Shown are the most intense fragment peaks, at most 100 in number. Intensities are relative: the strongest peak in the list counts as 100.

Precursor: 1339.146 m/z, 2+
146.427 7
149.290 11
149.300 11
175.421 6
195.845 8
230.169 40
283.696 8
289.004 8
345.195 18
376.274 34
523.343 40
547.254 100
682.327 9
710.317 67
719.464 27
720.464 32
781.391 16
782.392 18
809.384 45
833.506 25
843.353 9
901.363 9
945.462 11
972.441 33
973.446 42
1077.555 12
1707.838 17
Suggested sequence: (tmt)-DSDYVYPSLESDEDNPVFK(tmt) (prob. 99%)
Calculated mass: 2676.2849 Da | Intensity explained: 67% | Bond coverage: 9 of 18 | Protein: Lysine-specific demethylase PHF2 (Phf2, Q9WTU0) | Location: 866-884 | Species: Mus musculus | Measured neutral mass: 2676.277 Da | Order taken from the database: S2-D3, P7-D14, P16-V17
Fragment assignments:
547.254 b(3)
710.317 b(4)
809.384 b(5)
523.343 y(2)
230.169 intact tag
376.274 y(1)
972.441 b(6)
719.464 y(4)
833.506 y(5)
345.195 b(1)
781.391 a(5)

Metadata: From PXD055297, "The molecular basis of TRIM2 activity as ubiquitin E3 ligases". Species listed for the study: Homo sapiens and Mus musculus. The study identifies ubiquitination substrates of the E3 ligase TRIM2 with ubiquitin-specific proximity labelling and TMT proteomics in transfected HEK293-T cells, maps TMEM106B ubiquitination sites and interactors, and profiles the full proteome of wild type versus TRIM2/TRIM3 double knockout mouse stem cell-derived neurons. Proteins were digested with trypsin. The data were collected using HCD fragmentation.